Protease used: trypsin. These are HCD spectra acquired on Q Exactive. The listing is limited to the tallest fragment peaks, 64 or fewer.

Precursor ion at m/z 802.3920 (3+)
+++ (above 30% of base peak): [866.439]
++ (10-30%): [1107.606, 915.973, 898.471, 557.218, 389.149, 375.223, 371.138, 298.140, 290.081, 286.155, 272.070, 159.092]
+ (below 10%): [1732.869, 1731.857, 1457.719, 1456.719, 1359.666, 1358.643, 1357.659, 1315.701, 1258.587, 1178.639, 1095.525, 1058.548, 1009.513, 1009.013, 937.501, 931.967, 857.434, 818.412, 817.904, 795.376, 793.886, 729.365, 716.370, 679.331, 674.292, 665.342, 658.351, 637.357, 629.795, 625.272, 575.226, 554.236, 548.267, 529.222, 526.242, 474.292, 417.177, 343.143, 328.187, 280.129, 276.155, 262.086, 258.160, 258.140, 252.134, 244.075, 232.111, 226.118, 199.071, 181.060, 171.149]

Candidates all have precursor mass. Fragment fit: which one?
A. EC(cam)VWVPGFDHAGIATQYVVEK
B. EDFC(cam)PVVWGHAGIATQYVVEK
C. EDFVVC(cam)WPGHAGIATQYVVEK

EC(cam)VWVPGFDHAGIATQYVVEK, choice A. Count the b and y ions that match: 18 for A, 9 for B and 9 for C.

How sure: secure, 99%
What each peak is: imm(W) (159.092) | int. VW-28 (258.160) | a2 (262.086) | b2-18 (272.070) | y2 (276.155) | int. VW (286.155) | b2 (290.081) | int. VVE (328.187) | b3-18 (371.138) | y3 (375.223) | b3 (389.149) | int. PGFD (417.177) | y4 (474.292) | int. PGFDH (554.236) | b4-18 (557.218) | b4 (575.226) | int. PGFDHA (625.272) | y5 (637.357) | y12(2+) (658.351) | b5 (674.292) | y16-18(2+) (857.434) | y16(2+) (866.439) | y17(2+) (915.973) | y8 (937.501) | y18(2+) (1009.013) | y18(2+) iso1 (1009.513) | y19(2+) (1058.548) | y10 (1107.606) | y11 (1178.639) | y12 (1315.701) | y16 (1731.857) | y16 iso1 (1732.869)